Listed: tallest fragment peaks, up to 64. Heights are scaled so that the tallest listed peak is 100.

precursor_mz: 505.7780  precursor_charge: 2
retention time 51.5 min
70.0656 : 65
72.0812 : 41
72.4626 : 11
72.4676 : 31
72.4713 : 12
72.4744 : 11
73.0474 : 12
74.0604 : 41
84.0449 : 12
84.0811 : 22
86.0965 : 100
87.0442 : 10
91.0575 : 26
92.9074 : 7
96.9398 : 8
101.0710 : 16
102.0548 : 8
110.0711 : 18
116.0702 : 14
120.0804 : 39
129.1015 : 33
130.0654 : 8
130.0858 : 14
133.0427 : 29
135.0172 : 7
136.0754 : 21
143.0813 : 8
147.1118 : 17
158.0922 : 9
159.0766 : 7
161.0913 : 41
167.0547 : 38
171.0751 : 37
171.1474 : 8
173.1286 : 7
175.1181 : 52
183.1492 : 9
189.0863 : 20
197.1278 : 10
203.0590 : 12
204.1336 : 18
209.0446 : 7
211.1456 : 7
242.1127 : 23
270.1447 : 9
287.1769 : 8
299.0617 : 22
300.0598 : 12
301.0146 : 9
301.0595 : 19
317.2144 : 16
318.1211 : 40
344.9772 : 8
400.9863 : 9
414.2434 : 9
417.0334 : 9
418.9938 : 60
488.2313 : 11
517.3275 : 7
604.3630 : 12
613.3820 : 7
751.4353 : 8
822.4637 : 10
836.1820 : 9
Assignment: TSAFSSLIGK (99%)
Elemental formula: C45H75N11O15 | Precursor mass error: -2.9 ppm | Matched intensity: 37% | Bond coverage: 7 of 9 | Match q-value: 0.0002 | Source protein: Putative peptidase (tldD, A0A0K2GAC9) | Location: 290-299 | Neutral mass: 1009.541 Da | Order not fixed by the main ion series: T1-S2, S6-L7
Fragment annotation: {"y1": 147.1118, "y2": 204.1336, "y3": 317.2144, "y5": 517.3275, "y6": 604.3630, "y7": 751.4353, "y8": 822.4637, "b2": 189.0863, "y1-H2O": 129.1015, "y1-NH3": 130.0858, "b2-H2O": 171.0751, "b3-H2O": 242.1127, "a1": 74.0604, "a2": 161.0913, "immonium K-NH3": 84.0811, "immonium L/I": 86.0965, "immonium F": 120.0804}

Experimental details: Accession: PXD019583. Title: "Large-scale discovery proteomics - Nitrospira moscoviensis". Organism(s): Nitrospira moscoviensis. Peptides were produced with trypsin as the protease. MS used: Q Exactive.